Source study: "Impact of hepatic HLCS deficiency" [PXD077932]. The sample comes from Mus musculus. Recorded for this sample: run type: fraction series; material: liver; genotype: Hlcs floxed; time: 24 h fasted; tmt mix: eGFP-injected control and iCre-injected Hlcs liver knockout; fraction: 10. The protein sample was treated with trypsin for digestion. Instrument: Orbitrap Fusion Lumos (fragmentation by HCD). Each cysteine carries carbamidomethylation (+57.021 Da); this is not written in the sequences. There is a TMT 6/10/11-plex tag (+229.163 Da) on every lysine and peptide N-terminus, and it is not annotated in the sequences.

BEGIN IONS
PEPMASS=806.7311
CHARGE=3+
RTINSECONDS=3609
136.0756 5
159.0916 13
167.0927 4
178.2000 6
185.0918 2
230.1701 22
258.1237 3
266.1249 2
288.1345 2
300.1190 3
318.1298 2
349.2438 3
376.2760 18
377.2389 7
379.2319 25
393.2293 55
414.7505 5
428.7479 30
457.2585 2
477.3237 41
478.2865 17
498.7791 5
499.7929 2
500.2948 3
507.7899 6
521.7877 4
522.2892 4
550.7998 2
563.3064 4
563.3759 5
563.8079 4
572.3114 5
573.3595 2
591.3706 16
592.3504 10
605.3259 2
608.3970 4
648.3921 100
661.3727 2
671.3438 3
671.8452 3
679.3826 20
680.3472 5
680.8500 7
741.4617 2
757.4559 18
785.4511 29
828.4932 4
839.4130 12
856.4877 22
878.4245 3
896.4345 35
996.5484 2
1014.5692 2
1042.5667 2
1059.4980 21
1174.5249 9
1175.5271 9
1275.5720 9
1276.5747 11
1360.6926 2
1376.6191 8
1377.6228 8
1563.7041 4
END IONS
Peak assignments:
376.2760 y1
477.3237 y2
592.3504 y3
679.3826 y4
839.4130 y5
896.4345 y6
1059.4980 y7
1174.5249 y8
1275.5720 y9
1376.6191 y10
377.2389 b1
478.2865 b2
591.3706 b3
648.3921 b4
785.4511 b5
393.2293 b5(2+)
856.4877 b6
428.7479 b6(2+)
1042.5667 b7
521.7877 b7(2+)
572.3114 b8(2+)
680.3472 b10(2+)
661.3727 y4-H2O
878.4245 y6-H2O
573.3595 b3-H2O
563.3064 b8-H2O(2+)
671.3438 b10-H2O(2+)
349.2438 a1
563.3759 a3
757.4559 a5
828.4932 a6
1014.5692 a7
258.1237 AW internal
266.1249 GHA internal
288.1345 WT internal
300.1190 TTD-H2O internal
318.1298 TTD internal
136.0756 imm Y
159.0916 imm W
230.1701 cleaved tag
522.2892 b7(2+) iso1
563.8079 b8-H2O(2+) iso1
671.8452 b10-H2O(2+) iso1
680.8500 b10(2+) iso1
1175.5271 y8 iso1
1276.5747 y9 iso1
1377.6228 y10 iso1
Plausible peptides:
* FTIGHAWTTDYGCSDTK (confidence 0.99)
Modifications: only the fixed ones | Formula: C102[13C]8H162N24[15N]2O33S | Theoretical neutral mass: 2417.1727 Da | Intensity explained: 89% | Backbone bonds with an ion: 16 of 16 | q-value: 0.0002 | Taxon: Mus musculus | Neutral mass: 2417.171 Da | Stretches of unproven order: none